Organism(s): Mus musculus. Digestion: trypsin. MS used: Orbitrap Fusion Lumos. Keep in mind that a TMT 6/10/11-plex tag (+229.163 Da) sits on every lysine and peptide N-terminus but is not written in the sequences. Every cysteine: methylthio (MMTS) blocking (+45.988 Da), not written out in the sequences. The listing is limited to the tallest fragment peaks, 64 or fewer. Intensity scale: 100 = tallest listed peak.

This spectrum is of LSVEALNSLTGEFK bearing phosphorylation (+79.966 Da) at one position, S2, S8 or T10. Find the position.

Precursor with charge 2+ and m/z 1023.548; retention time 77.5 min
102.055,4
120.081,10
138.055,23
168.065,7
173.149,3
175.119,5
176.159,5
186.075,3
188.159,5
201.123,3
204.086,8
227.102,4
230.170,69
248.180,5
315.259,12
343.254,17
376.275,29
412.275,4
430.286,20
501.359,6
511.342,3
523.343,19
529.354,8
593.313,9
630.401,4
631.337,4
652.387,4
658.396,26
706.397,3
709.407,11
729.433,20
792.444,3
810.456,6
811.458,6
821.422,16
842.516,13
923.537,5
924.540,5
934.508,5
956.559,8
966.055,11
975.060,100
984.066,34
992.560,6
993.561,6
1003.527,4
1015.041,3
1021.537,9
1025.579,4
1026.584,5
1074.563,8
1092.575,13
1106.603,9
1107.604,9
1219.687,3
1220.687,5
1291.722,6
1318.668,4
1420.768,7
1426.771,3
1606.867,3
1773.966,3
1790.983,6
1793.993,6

The observation of y5 at 810.456 and y6 at 923.537 is consistent with S8 and inconsistent with T10. b2 at 430.286, b4 at 658.396 and b5 at 729.433: consistent with S8, not with S2. S8 is the modified position, so the peptide reads LSVEALNS[Phospho]LTGEFK.

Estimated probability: 99%
Fragment matches:
- intact tag, 230.17
- y1, 376.28
- b4, 658.40
- b2, 430.29
- b5, 729.43
- y2, 523.34
- b1, 343.25
- b6, 842.52
- a1, 315.26
- y4, 709.41
- immonium F, 120.08
- y8-H3PO4 M+1, 1107.60
- y8-H3PO4, 1106.60
- b7, 956.56
- b3, 529.35
- y7-H3PO4 M+1, 993.56
- a3, 501.36
- y5, 810.46
- y7-H3PO4, 992.56
- y6 M+1, 924.54
- y6, 923.54
- b8-H3PO4 M+1, 1026.58
- immonium E, 102.06
- b8-H3PO4, 1025.58
- y3, 652.39
- a4, 630.40
- b2-H2O, 412.28
- b3-H2O, 511.34
- parent-NH3^2, 1015.04
- y5-H2O, 792.44
- y9-H3PO4, 1219.69